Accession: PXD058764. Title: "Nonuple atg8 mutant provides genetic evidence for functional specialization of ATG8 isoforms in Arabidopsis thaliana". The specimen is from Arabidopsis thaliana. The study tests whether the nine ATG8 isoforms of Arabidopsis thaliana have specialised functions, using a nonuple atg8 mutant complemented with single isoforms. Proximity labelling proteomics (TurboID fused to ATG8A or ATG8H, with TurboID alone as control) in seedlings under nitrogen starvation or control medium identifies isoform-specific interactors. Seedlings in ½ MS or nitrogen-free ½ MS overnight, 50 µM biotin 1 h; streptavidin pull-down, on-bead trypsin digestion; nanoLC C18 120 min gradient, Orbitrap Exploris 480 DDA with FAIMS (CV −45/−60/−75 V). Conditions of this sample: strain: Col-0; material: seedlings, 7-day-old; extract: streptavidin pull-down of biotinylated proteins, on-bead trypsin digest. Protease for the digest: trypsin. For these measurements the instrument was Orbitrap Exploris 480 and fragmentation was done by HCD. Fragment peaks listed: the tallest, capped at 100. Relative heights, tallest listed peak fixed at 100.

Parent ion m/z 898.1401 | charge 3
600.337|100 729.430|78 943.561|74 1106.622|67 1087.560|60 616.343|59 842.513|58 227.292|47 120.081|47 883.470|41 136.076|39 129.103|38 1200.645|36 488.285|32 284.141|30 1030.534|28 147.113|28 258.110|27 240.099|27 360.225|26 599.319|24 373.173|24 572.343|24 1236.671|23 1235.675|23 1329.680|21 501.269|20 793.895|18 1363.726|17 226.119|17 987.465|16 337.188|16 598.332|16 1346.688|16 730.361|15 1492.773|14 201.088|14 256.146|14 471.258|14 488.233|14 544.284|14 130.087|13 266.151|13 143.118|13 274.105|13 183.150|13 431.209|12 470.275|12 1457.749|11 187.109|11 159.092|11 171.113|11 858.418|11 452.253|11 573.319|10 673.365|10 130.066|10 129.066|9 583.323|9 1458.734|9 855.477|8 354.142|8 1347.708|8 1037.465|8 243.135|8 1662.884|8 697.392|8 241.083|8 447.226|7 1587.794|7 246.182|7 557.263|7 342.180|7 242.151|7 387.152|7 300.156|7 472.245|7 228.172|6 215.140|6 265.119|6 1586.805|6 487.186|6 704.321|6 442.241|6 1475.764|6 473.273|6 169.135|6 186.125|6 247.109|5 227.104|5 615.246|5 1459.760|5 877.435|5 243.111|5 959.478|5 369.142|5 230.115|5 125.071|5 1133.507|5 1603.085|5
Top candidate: KVSGEVPWFGIEQEYTLLQQNVK (0.99)
Modified residues: none
Formula: C124H190N30O37
Theoretical neutral mass: 2691.3908 Da
Bonds covered: 19 of 22
Measured neutral mass: 2691.398 Da
Order taken from the database: K1-V2, S3-E5
Peak annotations:
mz,ion
120.081,immonium F
129.103,y1-H2O
130.087,y1-NH3
136.076,immonium Y
143.118,int GI-CO
147.113,y1
159.092,immonium W
171.113,int GI
187.109,int VS
215.140,int TL
228.172,b2
230.115,int EQ-CO
240.099,int EQ-H2O
242.151,int LQ
243.111,int QN
243.135,int IE
246.182,y2
247.109,int YT-H2O
256.146,int PW-CO
258.110,int EQ
265.119,int YT
274.105,int SGE
284.141,int PW
300.156,int GIE
342.180,int QNV
360.225,y3
369.142,int EQE-H2O
373.173,int VSGE
387.152,int EQE
431.209,int PWF
442.241,b8²⁺
447.226,int FGIE
470.275,y4-H2O
471.258,y4-NH3
473.273,a5
488.233,int PWFG
488.285,y4
501.269,b5
544.284,b10²⁺
572.343,a6
599.319,y5-NH3
600.337,b6
616.343,y5
673.365,y11-H2O²⁺
697.392,b7
729.430,y6
730.361,int PWFGIE
793.895,b14²⁺
842.513,y7
855.477,a8
883.470,b8
943.561,y8
1030.534,b9
1087.560,b10
1106.622,y9
1200.645,b11
1235.675,y10
1236.671,y10 isotope
1329.680,b12
1363.726,y11
1457.749,b13
1492.773,y12
1586.805,b14
1587.794,b14 isotope
1662.884,y14